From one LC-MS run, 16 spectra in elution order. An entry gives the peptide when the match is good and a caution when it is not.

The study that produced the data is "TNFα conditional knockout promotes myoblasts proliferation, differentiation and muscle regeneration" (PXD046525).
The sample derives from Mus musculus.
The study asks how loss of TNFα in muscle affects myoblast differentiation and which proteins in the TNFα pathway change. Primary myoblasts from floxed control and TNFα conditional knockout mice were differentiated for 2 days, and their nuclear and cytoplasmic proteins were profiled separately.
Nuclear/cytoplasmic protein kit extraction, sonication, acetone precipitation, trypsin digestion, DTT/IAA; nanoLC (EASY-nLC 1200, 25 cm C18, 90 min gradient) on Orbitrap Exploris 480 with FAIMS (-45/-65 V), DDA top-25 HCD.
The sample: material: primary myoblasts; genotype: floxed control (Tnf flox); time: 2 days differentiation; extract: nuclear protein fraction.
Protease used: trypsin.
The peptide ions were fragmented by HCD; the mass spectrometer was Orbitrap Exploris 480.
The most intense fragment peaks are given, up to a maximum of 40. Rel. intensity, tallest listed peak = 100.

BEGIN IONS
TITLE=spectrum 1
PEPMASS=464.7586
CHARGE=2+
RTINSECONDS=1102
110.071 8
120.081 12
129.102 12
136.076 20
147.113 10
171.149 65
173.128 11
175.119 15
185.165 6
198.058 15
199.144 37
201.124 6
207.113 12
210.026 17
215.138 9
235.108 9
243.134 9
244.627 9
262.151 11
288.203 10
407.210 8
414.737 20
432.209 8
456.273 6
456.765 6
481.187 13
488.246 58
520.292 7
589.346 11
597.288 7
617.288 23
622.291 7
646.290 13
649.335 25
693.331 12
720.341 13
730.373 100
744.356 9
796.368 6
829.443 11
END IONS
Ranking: {"VVLEPESR": "99%"}
Backbone bonds with an ion: 6 of 7
Precursor neutral mass: 927.503 Da
Stretches of unproven order: P5-E6
Ion assignments: a2 at 171.15, y1 at 175.12, b2 at 199.14, LE-CO internal at 215.14, LE internal at 243.13, y4²⁺ at 244.63, y2 at 262.15, y4 at 488.25, y5 at 617.29, y6 at 730.37, y7 at 829.44
Probable second peptide in the scan: MM(ox)EIMTR [z=2] - y3 at 407.21, y4 at 520.29, y5 at 649.34, y6 at 796.37

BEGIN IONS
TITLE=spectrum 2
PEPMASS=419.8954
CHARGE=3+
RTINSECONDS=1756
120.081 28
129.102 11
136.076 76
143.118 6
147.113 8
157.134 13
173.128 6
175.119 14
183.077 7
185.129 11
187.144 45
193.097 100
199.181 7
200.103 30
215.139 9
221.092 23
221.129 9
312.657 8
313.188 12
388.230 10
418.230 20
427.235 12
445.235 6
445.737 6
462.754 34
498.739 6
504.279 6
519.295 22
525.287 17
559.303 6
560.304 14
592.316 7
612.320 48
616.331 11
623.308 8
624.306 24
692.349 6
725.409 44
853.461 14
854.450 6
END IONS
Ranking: {"GYLAQLSHNVR": "99%"}
Backbone bonds with an ion: 8 of 10
Precursor neutral mass: 1256.664 Da
Stretches of unproven order: G1-Y2, N9-V10
Ion assignments: imm. Y at 136.08, LA-CO internal at 157.13, y1 at 175.12, LA internal at 185.13, a2 at 193.10, AQ internal at 200.10, b2 at 221.09, LAQ internal at 313.19, y3 at 388.23, y7-H2O²⁺ at 418.23, y7²⁺ at 427.24, y8²⁺ at 462.75, y9²⁺ at 519.30, y4 at 525.29, y10-NH3²⁺ at 592.32, y5 at 612.32, y6 at 725.41, y7 at 853.46

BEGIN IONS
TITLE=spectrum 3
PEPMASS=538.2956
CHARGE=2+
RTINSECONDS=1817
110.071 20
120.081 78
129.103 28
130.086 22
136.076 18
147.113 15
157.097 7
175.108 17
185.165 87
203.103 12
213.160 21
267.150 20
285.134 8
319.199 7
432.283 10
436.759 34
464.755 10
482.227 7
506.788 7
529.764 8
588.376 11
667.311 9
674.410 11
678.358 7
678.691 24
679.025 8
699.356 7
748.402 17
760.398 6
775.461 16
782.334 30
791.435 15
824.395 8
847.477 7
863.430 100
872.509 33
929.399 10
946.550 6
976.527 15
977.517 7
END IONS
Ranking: {"VIDC(cam)GVLATK": "99%"}
Backbone bonds with an ion: 6 of 9
Precursor neutral mass: 1074.577 Da
Stretches of unproven order: V1-I2, G5-V6, A8-T9
Ion assignments: y1-H2O at 129.10, y1-NH3 at 130.09, y1 at 147.11, a2 at 185.17, b2 at 213.16, y3 at 319.20, y4 at 432.28, y6 at 588.38, y7 at 748.40, y8 at 863.43
Probable second peptide in the scan: FFDANYDGK [z=2] - y4 at 482.23, y6 at 667.31, y7 at 782.33, y8 at 929.40

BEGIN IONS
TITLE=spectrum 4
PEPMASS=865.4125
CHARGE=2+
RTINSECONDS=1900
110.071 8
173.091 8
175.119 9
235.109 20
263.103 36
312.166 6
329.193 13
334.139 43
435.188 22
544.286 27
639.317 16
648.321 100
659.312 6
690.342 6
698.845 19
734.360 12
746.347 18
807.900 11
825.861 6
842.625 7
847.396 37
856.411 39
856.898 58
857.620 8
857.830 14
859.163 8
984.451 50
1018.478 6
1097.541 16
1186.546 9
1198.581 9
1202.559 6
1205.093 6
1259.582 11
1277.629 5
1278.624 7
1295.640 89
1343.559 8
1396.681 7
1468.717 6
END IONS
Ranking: {"DFATPTLHTSDQSPGR": "99%"}
Backbone bonds with an ion: 13 of 15
Precursor neutral mass: 1728.810 Da
Stretches of unproven order: Q12-S13, P14-G15
Ion assignments: imm. H at 110.07, AT internal at 173.09, y1 at 175.12, a2 at 235.11, b2 at 263.10, y3-NH3 at 312.17, y3 at 329.19, b3 at 334.14, b4 at 435.19, y5 at 544.29, y12-H2O²⁺ at 639.32, y12²⁺ at 648.32, y6 at 659.31, y13²⁺ at 698.85, y14²⁺ at 734.36, y7 at 746.35, y15²⁺ at 807.90, y8 at 847.40, prec-H2O²⁺ at 856.41, prec-NH3²⁺ at 856.90, y9 at 984.45, y10 at 1097.54, b11 at 1186.55, y11 at 1198.58, y12-H2O at 1277.63, y12-NH3 at 1278.62, y12 at 1295.64, y13 at 1396.68

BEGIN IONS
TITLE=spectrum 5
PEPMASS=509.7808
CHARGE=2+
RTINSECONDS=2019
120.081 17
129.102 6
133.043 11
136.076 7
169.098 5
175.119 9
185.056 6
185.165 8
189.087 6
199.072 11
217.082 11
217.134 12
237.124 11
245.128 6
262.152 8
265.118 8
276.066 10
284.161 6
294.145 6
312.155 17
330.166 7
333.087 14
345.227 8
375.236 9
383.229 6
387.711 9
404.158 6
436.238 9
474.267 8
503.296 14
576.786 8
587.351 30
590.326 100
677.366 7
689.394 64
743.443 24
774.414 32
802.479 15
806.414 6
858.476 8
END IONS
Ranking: {"ESIVSQLSR": "99%"}
Backbone bonds with an ion: 7 of 8
Precursor neutral mass: 1017.547 Da
Stretches of unproven order: E1-S2
Ion assignments: y1 at 175.12, a2 at 189.09, b2-H2O at 199.07, b2 at 217.08, y2 at 262.15, b3-H2O at 312.16, b3 at 330.17, y3 at 375.24, y4 at 503.30, y5 at 590.33, y6 at 689.39, y7 at 802.48

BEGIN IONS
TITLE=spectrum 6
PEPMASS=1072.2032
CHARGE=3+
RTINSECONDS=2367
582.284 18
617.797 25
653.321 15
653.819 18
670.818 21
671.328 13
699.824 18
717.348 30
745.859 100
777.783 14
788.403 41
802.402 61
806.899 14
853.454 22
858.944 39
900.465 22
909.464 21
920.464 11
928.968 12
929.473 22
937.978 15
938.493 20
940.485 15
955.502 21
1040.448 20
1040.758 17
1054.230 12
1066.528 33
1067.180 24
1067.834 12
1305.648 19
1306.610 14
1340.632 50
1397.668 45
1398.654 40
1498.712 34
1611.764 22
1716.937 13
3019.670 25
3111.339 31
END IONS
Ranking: {"RQQHEQLNEAAQGILTGPGDMSPSASQVHK": "90%"}
Backbone bonds with an ion: 12 of 29
Precursor neutral mass: 3213.588 Da
Stretches of unproven order: R1-L7, N8-E9, P18-M21, P23-K30
Ion assignments: b9²⁺ at 582.28, b10²⁺ at 617.80, b11²⁺ at 653.32, b11²⁺ iso1 at 653.82, y13²⁺ at 670.82, b12²⁺ at 717.35, b13²⁺ at 745.86, b14²⁺ at 802.40, y8 at 853.45, b15²⁺ at 858.94, b16-H2O²⁺ at 900.47, b16²⁺ at 909.46, b7 at 920.46, b17-H2O²⁺ at 928.97, b17-NH3²⁺ at 929.47, b17²⁺ at 937.98, y9 at 940.49, prec-NH3³⁺ at 1066.53, b11 at 1305.65, y13 at 1340.63, y14 at 1397.67, y15 at 1498.71, y16 at 1611.76

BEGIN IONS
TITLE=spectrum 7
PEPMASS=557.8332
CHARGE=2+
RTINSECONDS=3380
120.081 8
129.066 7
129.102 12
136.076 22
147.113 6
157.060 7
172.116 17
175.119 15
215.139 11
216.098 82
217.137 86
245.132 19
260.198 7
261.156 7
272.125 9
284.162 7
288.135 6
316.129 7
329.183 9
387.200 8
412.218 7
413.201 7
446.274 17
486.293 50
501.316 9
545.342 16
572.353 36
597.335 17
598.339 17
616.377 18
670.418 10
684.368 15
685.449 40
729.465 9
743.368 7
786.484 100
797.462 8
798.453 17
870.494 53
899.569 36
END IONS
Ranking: {"TNITLANVIR": "99%"}
Backbone bonds with an ion: 5 of 9
Precursor neutral mass: 1113.652 Da
Stretches of unproven order: T1-N2, T4-L5, N7-I9
Ion assignments: y1 at 175.12, b2 at 216.10, b3 at 329.18, b4-H2O at 412.22, b4-NH3 at 413.20, y4 at 501.32, y5 at 572.35, y7 at 786.48, y8 at 899.57
Probable second peptide in the scan: YSQTGNYELAVALSR [z=3] - y4 at 446.27, y5 at 545.34, y6 at 616.38, y7 at 729.47

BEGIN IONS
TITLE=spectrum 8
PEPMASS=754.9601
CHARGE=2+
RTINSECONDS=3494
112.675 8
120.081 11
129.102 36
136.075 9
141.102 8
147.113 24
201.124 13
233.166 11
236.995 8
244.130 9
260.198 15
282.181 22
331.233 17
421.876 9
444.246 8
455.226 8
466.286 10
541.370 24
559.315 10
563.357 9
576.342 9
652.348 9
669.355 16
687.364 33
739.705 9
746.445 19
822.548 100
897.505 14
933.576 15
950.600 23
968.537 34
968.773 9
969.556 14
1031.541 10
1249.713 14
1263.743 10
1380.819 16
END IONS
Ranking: {"KDTTLQPLAPIALK": "99%"}
Backbone bonds with an ion: 9 of 13
Precursor neutral mass: 1507.906 Da
Stretches of unproven order: T3-L5, P7-L8, P10-I11
Ion assignments: y1-H2O at 129.10, y1 at 147.11, b2 at 244.13, y2 at 260.20, PLA internal at 282.18, y3 at 331.23, TTLQ internal at 444.25, y5 at 541.37, b5 at 559.32, PLAPIA internal at 563.36, b6-H2O at 669.36, b6 at 687.36, prec-NH3²⁺ at 746.45, y8 at 822.55, b8 at 897.51, y9-NH3 at 933.58, y9 at 950.60, b9 at 968.54, b12 at 1249.71, y13 at 1380.82

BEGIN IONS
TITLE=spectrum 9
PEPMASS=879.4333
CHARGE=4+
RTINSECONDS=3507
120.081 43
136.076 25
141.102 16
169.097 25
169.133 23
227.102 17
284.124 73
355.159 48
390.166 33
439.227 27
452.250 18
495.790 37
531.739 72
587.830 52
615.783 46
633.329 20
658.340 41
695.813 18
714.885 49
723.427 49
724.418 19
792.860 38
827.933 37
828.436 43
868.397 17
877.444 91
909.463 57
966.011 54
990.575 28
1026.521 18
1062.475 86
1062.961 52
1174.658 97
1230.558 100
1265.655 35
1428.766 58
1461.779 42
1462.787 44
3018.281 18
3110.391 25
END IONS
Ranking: {"SLHTASPSHGIQVLPEYLPADAPAPDQTDSSGQK": "60%"}
Precursor neutral mass: 3513.704 Da
Ion assignments: imm. Y at 136.08, PA-CO internal at 141.10, PA internal at 169.10, PE internal at 227.10, PAD internal at 284.12, PADA internal at 355.16, PEY internal at 390.17, b4 at 439.23, y10²⁺ at 531.74, y12²⁺ at 615.78, b13²⁺ at 658.34, b14²⁺ at 714.89, y16²⁺ at 792.86, b16²⁺ at 827.93, b16²⁺ iso1 at 828.44, b17²⁺ at 909.46, b18²⁺ at 966.01, y10 at 1062.48, y12 at 1230.56, b14 at 1428.77

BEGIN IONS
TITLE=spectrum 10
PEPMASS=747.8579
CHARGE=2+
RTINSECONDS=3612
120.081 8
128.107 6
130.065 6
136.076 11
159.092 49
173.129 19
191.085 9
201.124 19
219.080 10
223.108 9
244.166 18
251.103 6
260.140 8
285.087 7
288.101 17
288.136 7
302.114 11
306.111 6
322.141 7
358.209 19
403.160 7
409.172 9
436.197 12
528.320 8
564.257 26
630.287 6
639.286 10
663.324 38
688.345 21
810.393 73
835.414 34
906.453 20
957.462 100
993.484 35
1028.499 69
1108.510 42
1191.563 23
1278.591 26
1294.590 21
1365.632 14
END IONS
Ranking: {"VTWDSAFC(cam)AVNPK": "99%"}
Backbone bonds with an ion: 8 of 12
Precursor neutral mass: 1493.701 Da
Stretches of unproven order: V1-T2, C8-V10, P12-K13
Ion assignments: imm. F at 120.08, imm. W at 159.09, a2 at 173.13, b2 at 201.12, y2 at 244.17, y3 at 358.21, TWD internal at 403.16, y11-NH3²⁺ at 639.29, y6 at 688.35, y7 at 835.41, y8 at 906.45, y9 at 993.48, y10 at 1108.51, y11 at 1294.59

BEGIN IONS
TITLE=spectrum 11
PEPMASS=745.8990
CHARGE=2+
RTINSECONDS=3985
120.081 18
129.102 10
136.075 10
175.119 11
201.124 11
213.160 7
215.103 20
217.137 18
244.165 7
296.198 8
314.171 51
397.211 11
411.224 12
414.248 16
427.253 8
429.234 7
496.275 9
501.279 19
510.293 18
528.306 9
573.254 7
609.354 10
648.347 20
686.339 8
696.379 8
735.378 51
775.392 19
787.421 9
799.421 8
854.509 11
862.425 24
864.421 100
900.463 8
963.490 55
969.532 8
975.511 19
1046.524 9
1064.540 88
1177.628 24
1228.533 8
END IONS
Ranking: {"VDVLTVESFSPAAR": "99%"}
Backbone bonds with an ion: 10 of 13
Precursor neutral mass: 1489.783 Da
Stretches of unproven order: V1-D2, P11-A13
Ion assignments: imm. F at 120.08, y1 at 175.12, TV internal at 201.12, VL internal at 213.16, b2 at 215.10, b3 at 314.17, y4 at 414.25, b4 at 427.25, DVLT internal at 429.23, y5 at 501.28, b5-H2O at 510.29, b5 at 528.31, y6 at 648.35, y7 at 735.38, y8 at 864.42, y9 at 963.49, y10-H2O at 1046.52, y10 at 1064.54, y11 at 1177.63

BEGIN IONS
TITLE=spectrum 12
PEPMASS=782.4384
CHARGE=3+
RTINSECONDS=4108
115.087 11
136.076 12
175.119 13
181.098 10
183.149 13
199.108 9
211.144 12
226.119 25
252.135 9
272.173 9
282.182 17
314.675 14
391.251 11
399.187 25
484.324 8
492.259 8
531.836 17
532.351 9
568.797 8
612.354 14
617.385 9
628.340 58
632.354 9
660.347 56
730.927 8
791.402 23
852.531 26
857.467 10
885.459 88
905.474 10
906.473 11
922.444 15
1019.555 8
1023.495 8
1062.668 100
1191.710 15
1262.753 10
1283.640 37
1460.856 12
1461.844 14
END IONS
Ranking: {"RFSTPAPQPTAEPLAPTVLVPR": "99%"}
Backbone bonds with an ion: 11 of 21
Precursor neutral mass: 2344.293 Da
Stretches of unproven order: R1-T4, P5-A6, P7-Q8, P9-T10, P13-L14, P16-V18, L19-V20
Ion assignments: y1 at 175.12, TP-H2O internal at 181.10, PL-CO internal at 183.15, TP internal at 199.11, PL internal at 211.14, PQ internal at 226.12, y2 at 272.17, PLA internal at 282.18, y7²⁺ at 391.25, PTAE internal at 399.19, y4 at 484.32, b4 at 492.26, y10²⁺ at 531.84, b11-H2O²⁺ at 568.80, a6 at 632.35, b6 at 660.35, y14²⁺ at 730.93, y8 at 852.53, a8 at 857.47, b8 at 885.46, y10 at 1062.67, y11 at 1191.71, y12 at 1262.75, b12 at 1283.64, y14 at 1460.86

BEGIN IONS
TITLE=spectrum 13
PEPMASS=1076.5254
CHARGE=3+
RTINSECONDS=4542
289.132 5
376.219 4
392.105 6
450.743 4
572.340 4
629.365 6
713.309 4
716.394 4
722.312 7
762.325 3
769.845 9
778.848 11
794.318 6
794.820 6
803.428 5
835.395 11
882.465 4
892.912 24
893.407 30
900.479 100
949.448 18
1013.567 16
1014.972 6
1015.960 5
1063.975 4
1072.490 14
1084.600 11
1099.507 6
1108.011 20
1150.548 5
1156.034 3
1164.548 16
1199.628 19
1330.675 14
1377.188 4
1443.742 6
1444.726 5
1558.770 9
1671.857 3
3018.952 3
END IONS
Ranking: {"AC(cam)C(cam)KPGSHSQQTTLLDLMDALPSSGPVTQK": "99%"}
Backbone bonds with an ion: 15 of 29
Precursor neutral mass: 3226.554 Da
Stretches of unproven order: A1-C3, K4-T13, P26-V27, T28-K30
Ion assignments: C(cam)K internal at 289.13, y3 at 376.22, b3 at 392.11, y9²⁺ at 450.74, y5 at 572.34, y6 at 629.37, b13-H2O²⁺ at 713.31, y7 at 716.39, b13²⁺ at 722.31, b14-H2O²⁺ at 769.85, b14²⁺ at 778.85, y8 at 803.43, b15²⁺ at 835.40, y9-H2O at 882.47, b16²⁺ at 892.91, b16²⁺ iso1 at 893.41, y9 at 900.48, b17²⁺ at 949.45, y10 at 1013.57, b18²⁺ at 1014.97, b19-NH3²⁺ at 1063.98, b19²⁺ at 1072.49, y11 at 1084.60, b20-NH3²⁺ at 1099.51, b20²⁺ at 1108.01, b21-NH3²⁺ at 1156.03, b21²⁺ at 1164.55, y12 at 1199.63, y13 at 1330.68, y14 at 1443.74, y15 at 1558.77, y16 at 1671.86

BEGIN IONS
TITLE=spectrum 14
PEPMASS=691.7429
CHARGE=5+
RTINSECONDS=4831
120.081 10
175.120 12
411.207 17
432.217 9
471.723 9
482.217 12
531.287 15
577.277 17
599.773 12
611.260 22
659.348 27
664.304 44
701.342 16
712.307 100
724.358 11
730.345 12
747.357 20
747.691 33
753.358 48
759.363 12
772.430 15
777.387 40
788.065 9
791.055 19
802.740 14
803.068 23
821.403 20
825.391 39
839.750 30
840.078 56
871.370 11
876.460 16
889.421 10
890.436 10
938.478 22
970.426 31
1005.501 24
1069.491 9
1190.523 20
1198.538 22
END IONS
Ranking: {"STHAVELAC(cam)RDPSQVEHLASSLQLITEC(cam)FR": "90%"}
Backbone bonds with an ion: 10 of 29
Precursor neutral mass: 3453.678 Da
Stretches of unproven order: S1-R10, D11-A19, L22-Q23, C28-F29
Ion assignments: imm. F at 120.08, y1 at 175.12, y3 at 482.22, y4 at 611.26, b19³⁺ at 701.34, y5 at 712.31, b20³⁺ at 730.35, b21³⁺ at 759.36, y20³⁺ at 777.39, y6 at 825.39, b23³⁺ at 839.75, b23³⁺ iso1 at 840.08, y7 at 938.48

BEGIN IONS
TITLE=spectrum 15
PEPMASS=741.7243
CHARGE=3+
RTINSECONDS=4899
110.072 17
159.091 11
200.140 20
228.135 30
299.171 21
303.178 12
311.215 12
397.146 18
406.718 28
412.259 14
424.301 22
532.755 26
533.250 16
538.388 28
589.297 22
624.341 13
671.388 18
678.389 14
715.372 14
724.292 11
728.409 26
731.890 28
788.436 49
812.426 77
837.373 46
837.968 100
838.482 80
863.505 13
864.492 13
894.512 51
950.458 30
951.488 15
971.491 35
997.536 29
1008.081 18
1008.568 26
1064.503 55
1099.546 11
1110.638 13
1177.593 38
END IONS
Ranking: {"NLALLVGWEQQGGEGPSALGAR": "90%"}
Backbone bonds with an ion: 8 of 21
Precursor neutral mass: 2222.151 Da
Stretches of unproven order: N1-L2, L5-Q10, G12-E14, P16-L19, G20-R22
Ion assignments: imm. W at 159.09, a2 at 200.14, b2 at 228.14, b3 at 299.17, y3 at 303.18, b4 at 412.26, y7 at 671.39, y8 at 728.41, y11 at 971.49, y12 at 1099.55
Probable second peptide in the scan: DSGHPETLINLIVLSQHLGKPPEVTNR [z=4] - b4 at 397.15, y6 at 715.37, b7 at 724.29, y7 at 812.43, b8 at 837.37, b9 at 950.46, b10 at 1064.50, b11 at 1177.59

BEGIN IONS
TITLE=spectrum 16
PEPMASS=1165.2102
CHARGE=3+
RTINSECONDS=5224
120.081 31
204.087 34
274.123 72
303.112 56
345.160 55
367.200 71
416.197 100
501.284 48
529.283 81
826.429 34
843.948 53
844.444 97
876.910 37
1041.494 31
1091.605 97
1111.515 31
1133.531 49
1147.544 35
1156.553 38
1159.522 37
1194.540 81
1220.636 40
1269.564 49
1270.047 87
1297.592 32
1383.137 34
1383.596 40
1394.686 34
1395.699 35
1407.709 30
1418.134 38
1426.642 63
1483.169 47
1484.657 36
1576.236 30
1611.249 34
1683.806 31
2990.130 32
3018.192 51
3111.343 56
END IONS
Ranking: {"LC(cam)AALLSNISDC(cam)DETFNYWEPTHYLIYGK": "90%"}
Backbone bonds with an ion: 11 of 28
Precursor neutral mass: 3492.609 Da
Stretches of unproven order: L1-C2, N8-I9, S10-F16, N17-W19, P21-I26, Y27-K29
Ion assignments: imm. F at 120.08, b2 at 274.12, C(cam)AA internal at 303.11, b3 at 345.16, y3 at 367.20, b4 at 416.20, a5 at 501.28, b5 at 529.28, b8-NH3 at 826.43, y9 at 1091.61, prec-NH3³⁺ at 1159.52, y10 at 1220.64, y20²⁺ at 1269.56, y22²⁺ at 1383.14, y23-NH3²⁺ at 1418.13, y23²⁺ at 1426.64, y24²⁺ at 1483.17, y13 at 1683.81